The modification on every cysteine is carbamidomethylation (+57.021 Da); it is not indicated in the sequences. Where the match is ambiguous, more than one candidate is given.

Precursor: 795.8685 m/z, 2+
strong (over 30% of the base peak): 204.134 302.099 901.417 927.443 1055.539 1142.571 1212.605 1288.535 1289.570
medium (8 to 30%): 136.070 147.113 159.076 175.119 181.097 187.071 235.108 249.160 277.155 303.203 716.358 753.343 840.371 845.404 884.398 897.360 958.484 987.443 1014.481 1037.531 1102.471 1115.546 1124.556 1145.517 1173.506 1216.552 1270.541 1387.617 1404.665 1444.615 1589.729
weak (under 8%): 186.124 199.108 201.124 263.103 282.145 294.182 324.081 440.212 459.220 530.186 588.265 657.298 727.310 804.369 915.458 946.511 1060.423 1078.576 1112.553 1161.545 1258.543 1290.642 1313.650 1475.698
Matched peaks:
147.113 → y1
204.134 → y2
303.203 → y3
845.404 → y7
958.484 → y8
1055.539 → y9
1142.571 → y10
1404.665 → y12
1475.698 → y13
187.071 → b2
302.099 → b3
897.360 → b8
1060.423 → b9
1173.506 → b10
1288.535 → b11
1444.615 → b13
186.124 → y2-H2O
1037.531 → y9-H2O
1124.556 → y10-H2O
159.076 → a2
1145.517 → a10
235.108 → int(FS)
249.160 → int(YL-CO)
263.103 → int(DF)
277.155 → int(YL)
753.343 → int(PIE(na)YLD)
Call: DADFSPIEYLDVGK with a sodium ion in place of a proton (+21.982 Da) (unlocalised)
Posterior probability: 90%
Protein match: Cytosol aminopeptidase (g.23098, A0A1B6G7K8) | Neutral mass: 1589.722 Da

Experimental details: Sample conditions: organism: Cuerna striata; material: spermatostyles (pooled from several males); extract: SDS-PAGE gel slice, in-gel tryptic digest; fraction: gel slice 4. Proteins were proteolysed with trypsin. The data come from Orbitrap Fusion Lumos.